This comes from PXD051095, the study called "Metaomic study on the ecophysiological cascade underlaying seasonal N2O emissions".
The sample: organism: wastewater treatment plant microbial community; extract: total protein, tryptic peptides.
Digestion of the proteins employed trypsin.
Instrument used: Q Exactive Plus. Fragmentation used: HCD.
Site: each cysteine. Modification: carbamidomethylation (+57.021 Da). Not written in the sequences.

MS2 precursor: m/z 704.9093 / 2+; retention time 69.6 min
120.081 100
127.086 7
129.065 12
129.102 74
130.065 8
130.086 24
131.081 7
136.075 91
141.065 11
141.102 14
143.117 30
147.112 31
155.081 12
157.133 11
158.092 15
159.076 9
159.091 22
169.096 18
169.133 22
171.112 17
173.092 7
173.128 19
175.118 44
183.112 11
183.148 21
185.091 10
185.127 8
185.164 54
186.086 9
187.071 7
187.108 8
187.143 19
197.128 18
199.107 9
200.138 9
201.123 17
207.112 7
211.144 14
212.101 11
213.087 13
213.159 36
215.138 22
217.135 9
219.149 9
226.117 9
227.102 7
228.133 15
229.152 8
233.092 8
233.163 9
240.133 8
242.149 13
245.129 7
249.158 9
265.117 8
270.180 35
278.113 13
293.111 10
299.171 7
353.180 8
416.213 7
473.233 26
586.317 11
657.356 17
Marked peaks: y1-H2O at 129.102; y1-NH3 at 130.086; y1 at 147.112; a2 at 185.164; int. GGP at 212.101; b2 at 213.159; int. IGG at 228.133; int. AIG at 242.149; b3 at 270.180; int. GIQ at 299.171; y4 at 416.213; y5 at 473.233; y6 at 586.317; y7 at 657.356
Best candidate: VLGIQQIAIGGPDK [very strong]
Monoisotopic mass: 1407.8086 Da; Precursor error: -3.2 ppm; Share of listed intensity explained: 31%; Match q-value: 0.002